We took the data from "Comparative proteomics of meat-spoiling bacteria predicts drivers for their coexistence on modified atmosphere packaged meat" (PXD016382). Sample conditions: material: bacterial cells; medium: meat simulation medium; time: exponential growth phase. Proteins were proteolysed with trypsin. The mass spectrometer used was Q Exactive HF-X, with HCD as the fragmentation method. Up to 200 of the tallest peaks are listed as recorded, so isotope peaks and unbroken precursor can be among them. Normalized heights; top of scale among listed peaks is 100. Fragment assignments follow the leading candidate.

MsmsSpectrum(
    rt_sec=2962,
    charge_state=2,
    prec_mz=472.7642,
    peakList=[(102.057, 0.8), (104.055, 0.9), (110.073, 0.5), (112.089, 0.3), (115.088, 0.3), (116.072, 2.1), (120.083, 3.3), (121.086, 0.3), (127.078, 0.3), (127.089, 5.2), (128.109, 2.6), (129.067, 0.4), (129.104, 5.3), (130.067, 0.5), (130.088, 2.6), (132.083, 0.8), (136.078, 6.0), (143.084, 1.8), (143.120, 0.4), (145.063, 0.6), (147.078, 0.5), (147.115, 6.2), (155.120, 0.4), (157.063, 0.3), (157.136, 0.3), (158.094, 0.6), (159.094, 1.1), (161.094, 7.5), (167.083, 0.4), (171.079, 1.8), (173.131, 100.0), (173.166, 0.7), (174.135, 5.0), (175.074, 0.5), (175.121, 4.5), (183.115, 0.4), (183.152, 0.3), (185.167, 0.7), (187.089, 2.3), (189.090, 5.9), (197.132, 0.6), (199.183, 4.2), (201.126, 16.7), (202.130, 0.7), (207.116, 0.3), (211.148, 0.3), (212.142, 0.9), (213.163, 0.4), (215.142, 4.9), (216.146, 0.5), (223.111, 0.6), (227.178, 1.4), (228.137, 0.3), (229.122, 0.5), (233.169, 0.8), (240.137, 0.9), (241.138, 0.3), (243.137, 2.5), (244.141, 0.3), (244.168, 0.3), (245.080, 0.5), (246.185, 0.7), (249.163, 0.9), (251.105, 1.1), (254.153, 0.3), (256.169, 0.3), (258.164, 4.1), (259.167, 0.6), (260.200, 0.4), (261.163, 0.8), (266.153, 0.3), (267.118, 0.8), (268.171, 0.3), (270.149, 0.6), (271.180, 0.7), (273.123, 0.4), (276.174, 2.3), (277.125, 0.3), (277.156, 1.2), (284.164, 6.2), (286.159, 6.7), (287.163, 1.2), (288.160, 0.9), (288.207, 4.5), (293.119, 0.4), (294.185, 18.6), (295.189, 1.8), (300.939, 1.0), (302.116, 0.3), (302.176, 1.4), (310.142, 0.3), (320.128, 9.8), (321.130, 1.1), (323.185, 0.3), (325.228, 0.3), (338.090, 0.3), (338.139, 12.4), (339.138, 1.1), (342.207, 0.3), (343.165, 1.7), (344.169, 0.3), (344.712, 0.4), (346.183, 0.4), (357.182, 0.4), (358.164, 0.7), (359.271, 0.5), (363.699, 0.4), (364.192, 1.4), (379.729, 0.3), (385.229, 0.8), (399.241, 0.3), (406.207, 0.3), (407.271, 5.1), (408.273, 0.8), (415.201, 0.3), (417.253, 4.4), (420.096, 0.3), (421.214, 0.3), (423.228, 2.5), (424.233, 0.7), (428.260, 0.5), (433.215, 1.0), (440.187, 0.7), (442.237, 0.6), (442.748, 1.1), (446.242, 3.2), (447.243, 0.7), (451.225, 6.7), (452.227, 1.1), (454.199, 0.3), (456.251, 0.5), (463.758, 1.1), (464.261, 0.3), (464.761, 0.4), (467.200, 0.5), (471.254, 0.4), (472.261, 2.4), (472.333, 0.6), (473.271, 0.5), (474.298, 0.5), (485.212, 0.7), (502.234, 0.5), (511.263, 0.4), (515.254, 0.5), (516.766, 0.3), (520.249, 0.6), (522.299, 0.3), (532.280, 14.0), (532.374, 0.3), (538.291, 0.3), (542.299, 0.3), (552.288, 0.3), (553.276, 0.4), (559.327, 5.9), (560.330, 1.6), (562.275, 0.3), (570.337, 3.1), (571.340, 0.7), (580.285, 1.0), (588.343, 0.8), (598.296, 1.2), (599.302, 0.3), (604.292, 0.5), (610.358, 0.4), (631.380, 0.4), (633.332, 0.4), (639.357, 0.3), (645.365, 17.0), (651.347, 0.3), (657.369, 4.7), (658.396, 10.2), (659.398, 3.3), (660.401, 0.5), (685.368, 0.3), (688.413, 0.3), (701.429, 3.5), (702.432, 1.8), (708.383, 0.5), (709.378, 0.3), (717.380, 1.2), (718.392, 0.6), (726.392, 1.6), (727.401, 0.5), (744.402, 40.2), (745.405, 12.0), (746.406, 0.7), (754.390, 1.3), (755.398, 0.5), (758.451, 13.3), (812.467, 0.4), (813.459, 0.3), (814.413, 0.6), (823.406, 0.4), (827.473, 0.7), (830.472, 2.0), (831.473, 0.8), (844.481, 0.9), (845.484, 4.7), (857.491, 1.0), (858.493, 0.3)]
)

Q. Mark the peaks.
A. 147.115: y(1) +K | 294.185: y(2) +F | 407.271: y(3) +I | 570.337: y(4) +Y | 657.369: y(5) +S | 744.402: y(6) +S | 857.491: y(7) +L | 201.126: b(2) +SL | 288.160: b(3) +S | 651.347: b(6) +SYI | 129.104: y(1)-H2O | 130.088: y(1)-NH3 | 276.174: y(2)-H2O | 277.156: y(2)-NH3 | 639.357: y(5)-H2O | 726.392: y(6)-H2O | 363.699: y(6)-H2O++ | 364.192: y(6)-NH3++ | 183.115: b(2)-H2O | 270.149: b(3)-H2O | 357.182: b(4)-H2O | 520.249: b(5)-H2O | 633.332: b(6)-H2O | 173.131: a(2) | 463.758: prec-H2O++ | 147.078: internal SS-CO | 157.063: internal SS-H2O | 175.074: internal SS | 223.111: internal SY-CO | 233.169: internal IF-CO | 251.105: internal SY | 261.163: internal IF | 320.128: internal SSY-H2O | 338.139: internal SSY | 451.225: internal LSSY | 511.263: internal SYIF | 120.083: immonium F | 136.078: immonium Y | 121.086: immonium F iso1 | 174.135: a(2) iso1 | 202.130: b(2) iso1 | 295.189: y(2) iso1 | 321.130: internal SSY-H2O iso1 | 408.273: y(3) iso1 | 452.227: internal LSSY iso1 | 464.261: prec-H2O++ iso1 | 464.761: prec-H2O++ iso2 | 571.340: y(4) iso1 | 727.401: y(6)-H2O iso1 | 745.405: y(6) iso1 | 746.406: y(6) iso2 | 858.493: y(7) iso1

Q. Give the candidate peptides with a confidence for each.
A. SLSSYIFK (confidence 0.99)
Apparently also in the isolation window: VWVIGVDR (2+, m/z 472.28): 175.121: y(1) | 286.159: b(2) | 385.229: b(3) | 446.242: y(4) | 559.327: y(5) | 658.396: y(6) | 844.481: y(7)